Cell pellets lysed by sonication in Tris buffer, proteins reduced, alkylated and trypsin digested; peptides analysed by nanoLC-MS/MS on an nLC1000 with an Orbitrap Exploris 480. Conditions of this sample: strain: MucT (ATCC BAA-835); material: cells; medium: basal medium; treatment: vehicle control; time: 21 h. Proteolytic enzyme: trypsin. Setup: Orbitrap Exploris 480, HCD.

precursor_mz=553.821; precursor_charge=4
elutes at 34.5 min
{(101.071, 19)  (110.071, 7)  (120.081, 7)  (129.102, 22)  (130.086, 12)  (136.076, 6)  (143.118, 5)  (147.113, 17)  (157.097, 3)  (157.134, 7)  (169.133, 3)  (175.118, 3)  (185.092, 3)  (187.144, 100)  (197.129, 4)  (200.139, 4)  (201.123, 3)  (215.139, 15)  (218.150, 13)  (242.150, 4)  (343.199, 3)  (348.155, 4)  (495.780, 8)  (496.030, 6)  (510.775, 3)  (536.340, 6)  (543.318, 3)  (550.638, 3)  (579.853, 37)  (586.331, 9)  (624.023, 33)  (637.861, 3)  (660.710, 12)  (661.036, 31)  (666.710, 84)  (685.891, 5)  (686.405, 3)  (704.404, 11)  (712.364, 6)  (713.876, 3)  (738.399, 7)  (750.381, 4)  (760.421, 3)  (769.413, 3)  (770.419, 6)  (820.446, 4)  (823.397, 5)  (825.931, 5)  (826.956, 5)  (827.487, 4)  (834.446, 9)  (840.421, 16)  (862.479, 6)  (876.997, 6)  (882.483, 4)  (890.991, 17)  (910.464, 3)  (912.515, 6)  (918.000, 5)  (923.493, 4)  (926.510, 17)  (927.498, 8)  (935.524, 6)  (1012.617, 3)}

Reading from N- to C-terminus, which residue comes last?
Lysine (K)

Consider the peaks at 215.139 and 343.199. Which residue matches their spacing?
The two peaks differ by 128.060; this matches glutamine (Q), residue mass 128.059.

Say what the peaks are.
  147.11 y1
  218.15 y2
  536.34 y9^2
  579.85 y10^2
  685.89 y12^2
  543.32 y14^3
  586.33 y15^3
  935.52 y16^2
  624.02 y16^3
  666.71 y17^3
  704.40 y18^3
  215.14 b2
  343.20 b3
  129.10 y1-18
  130.09 y1-17
  200.14 y2-18
  201.12 y2-17
  197.13 b2-18
  187.14 a2
  157.10 int. SP-28
  185.09 int. SP
  242.15 int. LQ
  101.07 imm Q
  120.08 imm F

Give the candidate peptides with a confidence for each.
TLQLERTPDSPFIRNLLAK
Match confidence: confident

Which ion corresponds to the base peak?
m/z 187.144 is assigned as a2, that is, the first 2 residues (TL), charge 1+, minus CO.

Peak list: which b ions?
b2 and b3.

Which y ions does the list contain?
y1, y2, y9, y10, y12, y14, y15, y16, y17 and y18.